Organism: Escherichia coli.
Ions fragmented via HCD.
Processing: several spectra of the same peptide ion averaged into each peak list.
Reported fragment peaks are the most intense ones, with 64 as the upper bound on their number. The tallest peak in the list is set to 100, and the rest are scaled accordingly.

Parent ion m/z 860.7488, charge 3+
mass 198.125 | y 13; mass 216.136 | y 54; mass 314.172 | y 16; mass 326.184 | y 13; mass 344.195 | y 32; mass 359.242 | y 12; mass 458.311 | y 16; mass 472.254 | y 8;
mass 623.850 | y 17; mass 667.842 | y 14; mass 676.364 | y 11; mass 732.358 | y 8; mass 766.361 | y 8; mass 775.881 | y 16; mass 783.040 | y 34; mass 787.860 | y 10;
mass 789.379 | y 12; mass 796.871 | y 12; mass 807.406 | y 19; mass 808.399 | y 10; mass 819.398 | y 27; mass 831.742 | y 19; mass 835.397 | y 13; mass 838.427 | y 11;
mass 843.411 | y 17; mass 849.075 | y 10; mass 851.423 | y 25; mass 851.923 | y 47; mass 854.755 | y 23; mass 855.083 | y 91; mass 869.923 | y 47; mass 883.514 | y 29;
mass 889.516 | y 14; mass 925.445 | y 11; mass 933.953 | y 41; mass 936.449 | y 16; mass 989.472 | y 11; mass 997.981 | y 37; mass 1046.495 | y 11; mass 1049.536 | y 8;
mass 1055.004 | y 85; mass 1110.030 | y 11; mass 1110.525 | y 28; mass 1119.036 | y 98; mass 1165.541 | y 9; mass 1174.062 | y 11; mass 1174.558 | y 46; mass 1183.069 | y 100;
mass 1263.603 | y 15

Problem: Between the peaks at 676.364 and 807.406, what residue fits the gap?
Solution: The spacing comes out at 131.042. That corresponds to methionine (M), residue mass 131.040.

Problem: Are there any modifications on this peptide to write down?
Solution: No, nothing to report.

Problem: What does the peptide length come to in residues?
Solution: 22 residues in total.

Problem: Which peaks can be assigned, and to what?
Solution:
m/z 359.242: y3
m/z 676.364: y6
m/z 807.406: y7
m/z 936.449: y8
m/z 1049.536: y9
m/z 667.842: y11²⁺
m/z 732.358: y12²⁺
m/z 775.881: y13²⁺
m/z 819.398: y14²⁺
m/z 869.923: y15²⁺
m/z 933.953: y16²⁺
m/z 997.981: y17²⁺
m/z 1055.004: y18²⁺
m/z 1119.036: y19²⁺
m/z 1183.069: y20²⁺
m/z 831.742: y21³⁺
m/z 216.136: b2
m/z 344.195: b3
m/z 472.254: b4
m/z 766.361: b13²⁺
m/z 989.472: y17-NH3²⁺
m/z 1046.495: y18-NH3²⁺
m/z 1110.030: y19-H2O²⁺
m/z 1110.525: y19-NH3²⁺
m/z 1174.062: y20-H2O²⁺
m/z 1174.558: y20-NH3²⁺
m/z 198.125: b2-H2O
m/z 326.184: b3-H2O
m/z 925.445: b8-H2O
m/z 854.755: precursor-H2O³⁺
m/z 855.083: precursor-NH3³⁺
m/z 314.172: int(EIA)
m/z 808.399: y7 iso1

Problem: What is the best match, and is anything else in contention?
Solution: SKQQNQQTSSERELEMSTEIAR (confidence 99%)